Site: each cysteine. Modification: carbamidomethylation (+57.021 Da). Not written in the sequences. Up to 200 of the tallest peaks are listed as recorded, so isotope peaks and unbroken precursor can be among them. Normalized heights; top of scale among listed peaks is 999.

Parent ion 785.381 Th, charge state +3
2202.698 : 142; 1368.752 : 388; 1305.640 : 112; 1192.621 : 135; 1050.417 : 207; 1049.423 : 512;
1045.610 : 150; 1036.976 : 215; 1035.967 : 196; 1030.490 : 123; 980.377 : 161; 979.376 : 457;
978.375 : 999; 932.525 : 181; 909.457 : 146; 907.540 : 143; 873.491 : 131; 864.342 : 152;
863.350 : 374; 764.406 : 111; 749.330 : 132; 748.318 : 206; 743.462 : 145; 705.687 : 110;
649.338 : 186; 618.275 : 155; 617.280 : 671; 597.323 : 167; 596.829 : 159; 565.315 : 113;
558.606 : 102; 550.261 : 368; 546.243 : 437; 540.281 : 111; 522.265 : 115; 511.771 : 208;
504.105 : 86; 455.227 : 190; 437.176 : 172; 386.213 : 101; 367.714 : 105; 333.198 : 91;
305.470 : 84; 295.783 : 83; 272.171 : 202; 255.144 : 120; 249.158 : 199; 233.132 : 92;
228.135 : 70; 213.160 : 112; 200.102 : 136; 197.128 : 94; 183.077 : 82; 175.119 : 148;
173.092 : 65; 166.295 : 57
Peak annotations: y1 at 175.119, int. IV at 213.160, y2-NH3 at 255.144, y2 at 272.171, y3 at 386.213, int. PDSH at 437.176, y4 at 546.243, int. PDSHI at 550.261, b11²⁺ at 596.829, y5 at 617.280, y6 at 748.318, y7 at 863.350, b9 at 932.525, y8 at 978.375, y8 isotope at 979.376, y8 2nd isotope at 980.377, y18²⁺ at 1035.967, b10 at 1045.610, y9 at 1049.423, b11 at 1192.621
Call: LGIPDSHIVLM(ox)LADDMACNPR (99%)
Molecular formula: C99H164N28O32S3 | Share of listed intensity explained: 55% | Backbone bonds with an ion: 13 of 20 | From protein: GPI-anchor transamidase (PIGK, Q92643) | Residues: 75-95 | Organism: Homo sapiens | Precursor neutral mass: 2353.121 Da

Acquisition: This sample is of Homo sapiens origin. Sample details: strain: LoVo. Digestion of the proteins employed trypsin. How were the ions fragmented? By HCD.